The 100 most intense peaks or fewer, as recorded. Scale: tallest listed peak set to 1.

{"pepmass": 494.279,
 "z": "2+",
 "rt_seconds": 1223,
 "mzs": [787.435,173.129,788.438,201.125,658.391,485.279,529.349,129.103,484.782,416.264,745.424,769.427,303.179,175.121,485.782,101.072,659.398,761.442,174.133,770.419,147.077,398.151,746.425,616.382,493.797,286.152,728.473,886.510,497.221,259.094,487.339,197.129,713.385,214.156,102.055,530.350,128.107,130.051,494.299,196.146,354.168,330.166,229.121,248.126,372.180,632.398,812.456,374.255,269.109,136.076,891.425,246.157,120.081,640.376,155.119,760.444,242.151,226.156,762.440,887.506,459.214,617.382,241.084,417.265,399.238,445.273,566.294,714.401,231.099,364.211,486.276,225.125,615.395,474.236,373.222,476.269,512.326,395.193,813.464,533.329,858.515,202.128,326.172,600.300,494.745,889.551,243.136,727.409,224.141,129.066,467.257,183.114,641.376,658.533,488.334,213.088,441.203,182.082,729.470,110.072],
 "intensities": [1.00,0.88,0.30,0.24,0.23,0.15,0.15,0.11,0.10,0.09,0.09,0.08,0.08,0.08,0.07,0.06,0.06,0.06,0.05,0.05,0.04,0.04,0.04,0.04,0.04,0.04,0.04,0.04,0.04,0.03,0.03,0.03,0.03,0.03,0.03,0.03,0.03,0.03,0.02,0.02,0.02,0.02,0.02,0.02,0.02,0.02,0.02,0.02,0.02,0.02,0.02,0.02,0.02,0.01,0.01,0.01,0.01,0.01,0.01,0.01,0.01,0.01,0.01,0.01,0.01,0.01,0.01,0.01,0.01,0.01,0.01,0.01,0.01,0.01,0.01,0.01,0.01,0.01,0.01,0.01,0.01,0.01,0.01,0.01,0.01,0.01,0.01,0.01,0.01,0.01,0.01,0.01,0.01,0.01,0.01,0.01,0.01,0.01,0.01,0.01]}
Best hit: TVEELIQR
Estimated probability: 0.99
Modified residues: none | Calculated monoisotopic mass: 986.5397 Da | Intensity explained: 74% | Bond coverage: 7 of 7 | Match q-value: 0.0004 | Termini: one end was not made by the enzyme | Residues whose order the peaks leave open: none
Labelled peaks: y1 175.12, y2 303.18, y3 416.26, y4 529.35, y5 658.39, y6 787.44, y7 886.51, b2 201.13, b3 330.17, b4 459.21, y2-NH3 286.15, y3-NH3 399.24, y4-NH3 512.33, y5-H2O 640.38, y6-H2O 769.43, b2-H2O 183.11, b4-H2O 441.20, a2 173.13, p-H2O++ 485.28, int. IQ-CO 214.16, int. EL-H2O 225.13, int. VE 229.12, int. EE-CO 231.10, int. EE-H2O 241.08, int. IQ 242.15, int. EL 243.14, int. EE 259.09, int. EEL-H2O 354.17, int. EEL 372.18, Imm-Q 101.07, Imm-E 102.06, a2 isotope 174.13, b2 isotope 202.13, y3 isotope 417.27, p-H2O++ isotope 485.78, y4 isotope 530.35, y5-H2O isotope 641.38, y5 isotope 659.40, y6 isotope 788.44, y7 isotope 887.51

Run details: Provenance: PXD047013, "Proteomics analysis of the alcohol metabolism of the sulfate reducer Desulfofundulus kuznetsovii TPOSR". Species: Desulfofundulus sp. TPOSR. Recorded for this sample: strain: TPOSR (DSM 110707); genome: GCF_011393055.1; material: cells; time: mid-exponential phase. The protease used was trypsin. Instrument = Orbitrap Exploris 480; fragmentation = HCD.